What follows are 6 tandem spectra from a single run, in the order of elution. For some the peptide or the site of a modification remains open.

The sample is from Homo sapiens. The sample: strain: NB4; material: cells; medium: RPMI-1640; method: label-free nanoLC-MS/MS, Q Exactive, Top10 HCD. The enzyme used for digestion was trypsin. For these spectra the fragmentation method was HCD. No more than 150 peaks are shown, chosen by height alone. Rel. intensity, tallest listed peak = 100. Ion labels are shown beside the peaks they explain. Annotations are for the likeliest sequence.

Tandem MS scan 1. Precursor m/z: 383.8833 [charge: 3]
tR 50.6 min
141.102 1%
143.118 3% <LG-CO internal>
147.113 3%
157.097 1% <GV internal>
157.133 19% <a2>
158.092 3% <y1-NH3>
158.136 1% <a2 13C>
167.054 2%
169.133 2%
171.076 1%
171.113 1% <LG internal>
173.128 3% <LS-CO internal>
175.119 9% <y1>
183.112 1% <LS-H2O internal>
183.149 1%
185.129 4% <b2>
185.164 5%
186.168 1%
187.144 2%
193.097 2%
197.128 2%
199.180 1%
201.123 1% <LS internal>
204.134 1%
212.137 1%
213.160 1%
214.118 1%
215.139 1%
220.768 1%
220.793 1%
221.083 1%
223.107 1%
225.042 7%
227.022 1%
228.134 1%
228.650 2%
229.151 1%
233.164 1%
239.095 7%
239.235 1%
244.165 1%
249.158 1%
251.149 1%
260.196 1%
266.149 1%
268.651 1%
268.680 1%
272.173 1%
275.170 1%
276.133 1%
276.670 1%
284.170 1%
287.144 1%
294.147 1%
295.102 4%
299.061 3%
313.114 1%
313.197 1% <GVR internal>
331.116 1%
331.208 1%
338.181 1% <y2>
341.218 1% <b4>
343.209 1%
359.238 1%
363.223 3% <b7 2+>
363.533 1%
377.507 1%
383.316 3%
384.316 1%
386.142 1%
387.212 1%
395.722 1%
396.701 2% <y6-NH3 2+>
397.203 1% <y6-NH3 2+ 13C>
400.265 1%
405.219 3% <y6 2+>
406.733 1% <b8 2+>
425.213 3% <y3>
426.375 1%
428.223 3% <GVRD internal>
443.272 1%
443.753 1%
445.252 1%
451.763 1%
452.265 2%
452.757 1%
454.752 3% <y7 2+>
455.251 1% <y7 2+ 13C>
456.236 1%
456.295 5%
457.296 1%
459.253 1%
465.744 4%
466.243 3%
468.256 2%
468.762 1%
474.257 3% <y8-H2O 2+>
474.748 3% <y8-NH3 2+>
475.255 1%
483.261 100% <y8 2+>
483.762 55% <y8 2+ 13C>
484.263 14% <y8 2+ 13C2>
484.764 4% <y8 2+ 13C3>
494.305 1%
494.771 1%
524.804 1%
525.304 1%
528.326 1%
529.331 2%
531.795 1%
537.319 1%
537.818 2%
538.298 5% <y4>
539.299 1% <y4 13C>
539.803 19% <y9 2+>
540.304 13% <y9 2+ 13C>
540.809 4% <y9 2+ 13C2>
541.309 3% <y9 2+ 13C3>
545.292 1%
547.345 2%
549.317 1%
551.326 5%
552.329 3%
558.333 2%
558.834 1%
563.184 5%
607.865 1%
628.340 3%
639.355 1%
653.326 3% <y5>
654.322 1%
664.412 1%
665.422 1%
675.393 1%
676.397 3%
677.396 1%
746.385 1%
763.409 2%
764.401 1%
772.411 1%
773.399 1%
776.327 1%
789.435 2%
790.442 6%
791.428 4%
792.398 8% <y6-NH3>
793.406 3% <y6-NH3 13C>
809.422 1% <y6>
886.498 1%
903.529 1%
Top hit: ALGVRDLSYR
ID confidence: 0.99
Organism: Homo sapiens
Stretches of unproven order: none

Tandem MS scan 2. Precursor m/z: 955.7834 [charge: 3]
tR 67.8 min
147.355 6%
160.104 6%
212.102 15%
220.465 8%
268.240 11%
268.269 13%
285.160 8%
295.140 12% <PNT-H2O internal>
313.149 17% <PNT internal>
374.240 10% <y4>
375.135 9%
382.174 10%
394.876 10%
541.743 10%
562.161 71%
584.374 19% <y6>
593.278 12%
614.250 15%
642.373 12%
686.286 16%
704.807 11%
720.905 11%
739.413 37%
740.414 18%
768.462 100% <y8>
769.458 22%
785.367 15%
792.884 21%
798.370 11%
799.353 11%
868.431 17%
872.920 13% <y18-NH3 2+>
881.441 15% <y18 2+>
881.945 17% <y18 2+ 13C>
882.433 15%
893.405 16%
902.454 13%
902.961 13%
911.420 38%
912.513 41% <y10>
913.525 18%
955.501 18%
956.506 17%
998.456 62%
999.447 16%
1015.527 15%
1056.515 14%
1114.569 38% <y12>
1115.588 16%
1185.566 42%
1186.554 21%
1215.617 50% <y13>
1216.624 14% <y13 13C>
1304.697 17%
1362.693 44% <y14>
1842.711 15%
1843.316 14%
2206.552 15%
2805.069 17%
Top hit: [Acetyl]-M[Oxidation]QNNSSPSISPNTSFTSDGSPSPLGGIK
ID confidence: 0.90
Organism: Homo sapiens
Stretches of unproven order: M1-S10, P11-S14, S17-D18, G19-S20, P21-S22, P23-L24, G25-K28

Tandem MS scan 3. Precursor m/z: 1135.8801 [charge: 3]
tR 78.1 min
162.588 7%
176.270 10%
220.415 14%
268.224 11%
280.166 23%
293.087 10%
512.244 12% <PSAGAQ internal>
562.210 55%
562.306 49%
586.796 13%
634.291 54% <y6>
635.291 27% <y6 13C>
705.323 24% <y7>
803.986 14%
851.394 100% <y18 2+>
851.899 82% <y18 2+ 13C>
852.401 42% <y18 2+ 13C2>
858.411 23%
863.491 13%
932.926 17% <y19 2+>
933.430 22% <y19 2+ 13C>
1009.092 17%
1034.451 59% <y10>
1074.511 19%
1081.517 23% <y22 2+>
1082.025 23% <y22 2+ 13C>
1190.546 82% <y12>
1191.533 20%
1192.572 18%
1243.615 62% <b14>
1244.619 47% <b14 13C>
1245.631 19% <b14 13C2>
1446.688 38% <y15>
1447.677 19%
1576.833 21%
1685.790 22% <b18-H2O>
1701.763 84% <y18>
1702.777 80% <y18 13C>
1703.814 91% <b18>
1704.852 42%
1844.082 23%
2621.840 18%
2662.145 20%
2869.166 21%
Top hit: GIPGFGNTGNISGAPVTYPSAGAQGVNNTASGNNSR at M+1
ID confidence: 0.60

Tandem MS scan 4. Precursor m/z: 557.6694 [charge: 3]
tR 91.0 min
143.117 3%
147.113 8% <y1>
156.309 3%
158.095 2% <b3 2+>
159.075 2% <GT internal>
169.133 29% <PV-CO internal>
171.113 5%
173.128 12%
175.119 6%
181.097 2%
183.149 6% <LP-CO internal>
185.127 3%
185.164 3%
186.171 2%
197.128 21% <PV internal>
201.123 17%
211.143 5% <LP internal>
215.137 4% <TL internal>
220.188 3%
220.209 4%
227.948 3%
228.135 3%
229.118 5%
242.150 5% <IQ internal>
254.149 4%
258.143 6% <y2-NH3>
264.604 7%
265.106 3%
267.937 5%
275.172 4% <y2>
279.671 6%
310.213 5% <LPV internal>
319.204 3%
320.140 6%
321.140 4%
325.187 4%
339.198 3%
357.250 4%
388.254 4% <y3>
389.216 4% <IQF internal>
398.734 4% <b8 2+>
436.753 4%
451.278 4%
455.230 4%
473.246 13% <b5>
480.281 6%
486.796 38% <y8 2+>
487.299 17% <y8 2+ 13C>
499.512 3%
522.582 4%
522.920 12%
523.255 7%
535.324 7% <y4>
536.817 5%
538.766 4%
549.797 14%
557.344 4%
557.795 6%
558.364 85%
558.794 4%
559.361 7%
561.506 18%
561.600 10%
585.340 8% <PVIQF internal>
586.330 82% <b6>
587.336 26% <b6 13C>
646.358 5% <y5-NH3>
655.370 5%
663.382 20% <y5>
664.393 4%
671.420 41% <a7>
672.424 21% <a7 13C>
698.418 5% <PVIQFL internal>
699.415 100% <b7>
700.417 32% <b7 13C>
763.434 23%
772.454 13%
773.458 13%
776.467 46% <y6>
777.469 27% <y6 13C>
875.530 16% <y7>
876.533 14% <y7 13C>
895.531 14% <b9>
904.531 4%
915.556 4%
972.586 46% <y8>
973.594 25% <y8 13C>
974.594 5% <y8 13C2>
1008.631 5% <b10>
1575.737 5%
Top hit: SRAGTLLPVIQFLQK
ID confidence: 0.99
Organism: Homo sapiens
Stretches of unproven order: S1-A3, G4-T5

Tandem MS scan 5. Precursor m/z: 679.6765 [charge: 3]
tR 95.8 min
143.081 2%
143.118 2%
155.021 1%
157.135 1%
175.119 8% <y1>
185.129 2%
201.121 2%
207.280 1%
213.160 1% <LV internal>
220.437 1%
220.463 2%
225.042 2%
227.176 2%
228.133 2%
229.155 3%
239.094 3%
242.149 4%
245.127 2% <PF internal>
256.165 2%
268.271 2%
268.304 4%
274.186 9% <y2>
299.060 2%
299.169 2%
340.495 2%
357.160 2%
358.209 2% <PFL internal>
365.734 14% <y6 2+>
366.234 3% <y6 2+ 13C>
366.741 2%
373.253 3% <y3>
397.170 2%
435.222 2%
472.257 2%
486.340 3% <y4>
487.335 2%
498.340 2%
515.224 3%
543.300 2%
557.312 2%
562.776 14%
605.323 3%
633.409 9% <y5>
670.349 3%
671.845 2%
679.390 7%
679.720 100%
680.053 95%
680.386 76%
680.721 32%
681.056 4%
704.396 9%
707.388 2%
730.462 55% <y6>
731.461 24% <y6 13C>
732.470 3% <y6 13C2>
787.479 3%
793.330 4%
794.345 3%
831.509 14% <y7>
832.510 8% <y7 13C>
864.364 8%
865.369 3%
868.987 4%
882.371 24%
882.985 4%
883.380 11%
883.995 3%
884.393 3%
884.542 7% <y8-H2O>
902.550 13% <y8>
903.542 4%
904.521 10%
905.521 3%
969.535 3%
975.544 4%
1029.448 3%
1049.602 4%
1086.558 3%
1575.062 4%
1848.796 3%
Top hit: [Acetyl]-M[Oxidation]C[Carbamidomethyl]LYFGSAFATPFLVVR
ID confidence: 0.90
Organism: Homo sapiens
Stretches of unproven order: M1-F9

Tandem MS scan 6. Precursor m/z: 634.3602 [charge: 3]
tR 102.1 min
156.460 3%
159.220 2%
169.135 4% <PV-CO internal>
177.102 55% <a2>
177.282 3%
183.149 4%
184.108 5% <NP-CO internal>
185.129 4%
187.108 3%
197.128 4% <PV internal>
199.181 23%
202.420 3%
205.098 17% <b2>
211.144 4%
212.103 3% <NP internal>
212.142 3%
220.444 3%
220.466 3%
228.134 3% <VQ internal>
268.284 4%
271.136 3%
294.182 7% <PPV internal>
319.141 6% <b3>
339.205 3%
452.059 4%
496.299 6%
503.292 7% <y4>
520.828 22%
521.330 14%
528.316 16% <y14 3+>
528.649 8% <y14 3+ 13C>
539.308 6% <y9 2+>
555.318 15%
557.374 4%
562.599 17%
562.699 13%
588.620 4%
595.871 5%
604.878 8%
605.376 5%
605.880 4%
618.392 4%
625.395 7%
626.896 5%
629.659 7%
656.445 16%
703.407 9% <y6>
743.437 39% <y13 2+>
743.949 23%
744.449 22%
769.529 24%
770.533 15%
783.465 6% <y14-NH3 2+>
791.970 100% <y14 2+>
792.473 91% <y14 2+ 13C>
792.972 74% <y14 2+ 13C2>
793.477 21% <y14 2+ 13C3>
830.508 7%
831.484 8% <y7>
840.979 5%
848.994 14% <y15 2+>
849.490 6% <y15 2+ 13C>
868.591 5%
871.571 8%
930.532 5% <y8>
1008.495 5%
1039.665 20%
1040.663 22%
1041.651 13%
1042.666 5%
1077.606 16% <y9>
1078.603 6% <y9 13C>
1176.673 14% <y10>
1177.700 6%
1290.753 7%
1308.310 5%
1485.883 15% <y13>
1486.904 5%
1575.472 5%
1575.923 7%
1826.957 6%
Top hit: GFNPPVLVFVQSIERAK
ID confidence: 0.99
Organism: Homo sapiens
Stretches of unproven order: G1-F2, P5-L7, S12-I13, E14-K17